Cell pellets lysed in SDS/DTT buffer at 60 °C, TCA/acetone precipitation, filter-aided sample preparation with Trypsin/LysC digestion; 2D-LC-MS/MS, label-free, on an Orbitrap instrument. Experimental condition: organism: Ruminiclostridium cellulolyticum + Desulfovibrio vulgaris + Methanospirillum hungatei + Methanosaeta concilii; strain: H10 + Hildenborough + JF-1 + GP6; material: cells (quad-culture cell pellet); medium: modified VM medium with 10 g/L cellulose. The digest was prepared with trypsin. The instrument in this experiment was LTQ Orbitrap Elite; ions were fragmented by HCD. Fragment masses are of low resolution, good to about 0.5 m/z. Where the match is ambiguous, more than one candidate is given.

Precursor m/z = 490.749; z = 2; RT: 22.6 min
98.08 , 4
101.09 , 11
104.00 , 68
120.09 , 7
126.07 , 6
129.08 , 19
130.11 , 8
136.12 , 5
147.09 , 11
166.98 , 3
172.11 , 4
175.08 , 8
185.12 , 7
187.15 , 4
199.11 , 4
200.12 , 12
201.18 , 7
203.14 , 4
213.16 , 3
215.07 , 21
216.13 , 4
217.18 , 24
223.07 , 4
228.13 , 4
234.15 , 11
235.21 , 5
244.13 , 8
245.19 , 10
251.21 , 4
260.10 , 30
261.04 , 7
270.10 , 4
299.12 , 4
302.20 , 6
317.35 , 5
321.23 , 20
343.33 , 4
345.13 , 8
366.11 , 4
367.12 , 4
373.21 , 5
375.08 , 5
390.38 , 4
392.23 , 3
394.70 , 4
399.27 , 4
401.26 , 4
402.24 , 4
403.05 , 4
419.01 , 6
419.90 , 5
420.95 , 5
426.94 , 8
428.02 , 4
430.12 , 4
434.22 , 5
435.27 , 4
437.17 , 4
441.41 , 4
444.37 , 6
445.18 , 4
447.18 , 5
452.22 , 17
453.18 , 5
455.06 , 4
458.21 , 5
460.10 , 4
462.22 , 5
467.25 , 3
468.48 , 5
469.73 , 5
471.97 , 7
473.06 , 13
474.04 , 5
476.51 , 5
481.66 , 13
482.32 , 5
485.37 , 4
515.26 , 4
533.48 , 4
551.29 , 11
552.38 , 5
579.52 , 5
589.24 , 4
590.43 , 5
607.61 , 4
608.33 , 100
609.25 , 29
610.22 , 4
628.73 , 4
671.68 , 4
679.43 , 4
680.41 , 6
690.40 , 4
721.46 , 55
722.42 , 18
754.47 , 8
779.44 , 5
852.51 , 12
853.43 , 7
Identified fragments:
101.09	a(2)
104.00	immonium M
129.08	b(2)
147.09	y(1)
217.18	y(2)-NH3
234.15	y(2)
260.10	b(3)
321.23	y(3)
345.13	a(4)
373.21	b(4)
430.12	b(5)
434.22	y(4)-H2O
452.22	y(4)
453.18	y(4) iso1
481.66	precursor-H2O 2+
551.29	y(5)
552.38	y(5) iso1
608.33	y(6)
609.25	y(6) iso1
721.46	y(7)
722.42	y(7) iso1
852.51	y(8)
853.43	y(8) iso1
Matches:
1. GAMLGVMSSK	99%
PTMs: none; Calculated mass: 979.4831 Da; Bonds covered: 8 of 9; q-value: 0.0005; Observed mass: 979.483 Da; Peptide ends: one end was not made by the enzyme